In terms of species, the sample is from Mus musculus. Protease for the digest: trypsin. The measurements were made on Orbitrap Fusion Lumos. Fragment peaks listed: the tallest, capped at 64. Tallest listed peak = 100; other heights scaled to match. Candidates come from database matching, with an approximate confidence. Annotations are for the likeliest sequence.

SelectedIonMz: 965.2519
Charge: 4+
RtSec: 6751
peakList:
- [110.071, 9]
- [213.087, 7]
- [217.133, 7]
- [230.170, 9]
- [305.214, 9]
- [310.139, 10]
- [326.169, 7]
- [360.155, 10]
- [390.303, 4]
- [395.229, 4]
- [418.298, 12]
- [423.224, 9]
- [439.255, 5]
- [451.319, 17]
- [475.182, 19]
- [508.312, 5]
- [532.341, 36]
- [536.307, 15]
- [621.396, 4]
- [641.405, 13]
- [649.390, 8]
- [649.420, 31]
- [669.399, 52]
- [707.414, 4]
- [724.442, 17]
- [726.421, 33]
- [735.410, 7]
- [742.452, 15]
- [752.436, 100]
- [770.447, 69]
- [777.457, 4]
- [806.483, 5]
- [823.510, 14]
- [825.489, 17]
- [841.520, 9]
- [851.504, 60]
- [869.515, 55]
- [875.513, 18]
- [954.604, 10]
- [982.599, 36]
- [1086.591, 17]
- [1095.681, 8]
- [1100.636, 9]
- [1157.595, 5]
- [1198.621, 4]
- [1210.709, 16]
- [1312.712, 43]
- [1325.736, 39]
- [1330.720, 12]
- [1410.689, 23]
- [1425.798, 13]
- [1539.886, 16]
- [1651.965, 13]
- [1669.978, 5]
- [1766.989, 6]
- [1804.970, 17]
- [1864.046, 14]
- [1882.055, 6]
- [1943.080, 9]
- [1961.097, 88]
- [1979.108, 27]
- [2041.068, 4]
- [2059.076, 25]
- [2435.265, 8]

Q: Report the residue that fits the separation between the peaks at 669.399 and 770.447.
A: Between the peaks lies a gap of 101.048, matching threonine (T), for which the residue mass is 101.048.

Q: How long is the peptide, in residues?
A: Residue count: 28.

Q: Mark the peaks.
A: [(110.071, "immonium H"), (213.087, "int. DP"), (305.214, "intact tag"), (310.139, "int. DPP"), (326.169, "int. PDL"), (360.155, "int. DPF"), (390.303, "a1"), (418.298, "b1"), (423.224, "int. PPDL"), (439.255, "int. PDLL"), (451.319, "y1"), (475.182, "int. DDPF"), (532.341, "b2"), (536.307, "int. PPDLL"), (641.405, "a3"), (649.390, "int. PPDLLI"), (649.420, "y3"), (669.399, "b3"), (742.452, "a4"), (752.436, "b4-H2O"), (770.447, "b4"), (841.520, "a5"), (851.504, "b5-H2O"), (869.515, "b5"), (875.513, "y5"), (954.604, "a6"), (982.599, "b6"), (1095.681, "b7"), (1100.636, "y7-H3PO4"), (1198.621, "y7"), (1210.709, "b8"), (1312.712, "y9-H3PO4"), (1325.736, "b9"), (1410.689, "y9"), (1425.798, "y10-H3PO4"), (1651.965, "y12-H3PO4"), (1766.989, "y13-H3PO4"), (1864.046, "y14-H3PO4"), (1961.097, "y15-H3PO4"), (2041.068, "y15-H2O"), (2059.076, "y15"), (2435.265, "y19-H3PO4")]

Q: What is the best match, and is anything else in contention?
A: (tmtpro)-INHTVILDDPFDDPPDLLIPDRS(ph)PEPTK(tmtpro)
Est. probability: 99%

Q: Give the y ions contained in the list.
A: y1, y3, y5, y7, y9 and y15.